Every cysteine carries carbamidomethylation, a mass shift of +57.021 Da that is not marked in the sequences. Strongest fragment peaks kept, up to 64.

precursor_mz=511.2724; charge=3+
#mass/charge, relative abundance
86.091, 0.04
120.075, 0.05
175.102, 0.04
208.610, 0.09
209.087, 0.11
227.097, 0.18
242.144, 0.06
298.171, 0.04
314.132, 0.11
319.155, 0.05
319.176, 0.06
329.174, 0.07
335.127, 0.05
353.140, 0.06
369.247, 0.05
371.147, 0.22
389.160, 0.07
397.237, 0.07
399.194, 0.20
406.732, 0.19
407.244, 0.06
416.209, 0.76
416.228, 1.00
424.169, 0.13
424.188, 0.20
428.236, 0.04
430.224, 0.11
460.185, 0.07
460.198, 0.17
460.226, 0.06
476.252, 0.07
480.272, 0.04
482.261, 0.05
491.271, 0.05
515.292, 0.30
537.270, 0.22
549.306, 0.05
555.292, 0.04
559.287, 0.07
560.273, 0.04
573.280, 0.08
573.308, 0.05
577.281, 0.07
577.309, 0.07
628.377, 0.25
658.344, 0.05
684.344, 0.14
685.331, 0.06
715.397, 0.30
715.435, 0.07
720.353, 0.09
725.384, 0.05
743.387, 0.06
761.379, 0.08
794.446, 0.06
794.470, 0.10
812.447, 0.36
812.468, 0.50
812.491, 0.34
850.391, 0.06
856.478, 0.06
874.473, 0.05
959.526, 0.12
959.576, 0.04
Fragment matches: 319.176 y3 | 416.228 y4 | 515.292 y5 | 628.377 y6 | 715.397 y7 | 812.468 y8 | 406.732 y8²⁺ | 959.526 y9 | 480.272 y9²⁺ | 389.160 b4 | 460.198 b5 | 573.280 b6 | 720.353 b7 | 399.194 y4-NH3 | 794.446 y8-H2O | 314.132 b3-H2O
Candidates:
  [+42.0106]-TTSGALFPSLVPGSR | 0.99
Mods: acetylation on the N-terminus
Monoisotopic mass: 1530.8042 Da
Precursor error: -5.8 ppm
Matched intensity: 42%
Cleavages seen: 9 of 14
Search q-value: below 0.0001
Source protein: Proteasomal ubiquitin receptor ADRM1 (ADRM1, Q16186)
Protein positions: 2-16
Organism: Homo sapiens
Observed mass: 1530.795 Da
Stretches of unproven order: T1-G4, G13-R15

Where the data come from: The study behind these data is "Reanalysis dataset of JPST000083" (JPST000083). Organism of origin: Homo sapiens. Deep proteome profiling of a human induced pluripotent stem cell line by single-shot LC-MS/MS on a two-meter monolithic silica C18 capillary column without prefractionation. there are no experimental groups. Recorded for this sample: strain: 414C2 induced pluripotent stem cell line; material: cells. Enzyme used for proteolysis: trypsin. The peptides were measured on TripleTOF 5600.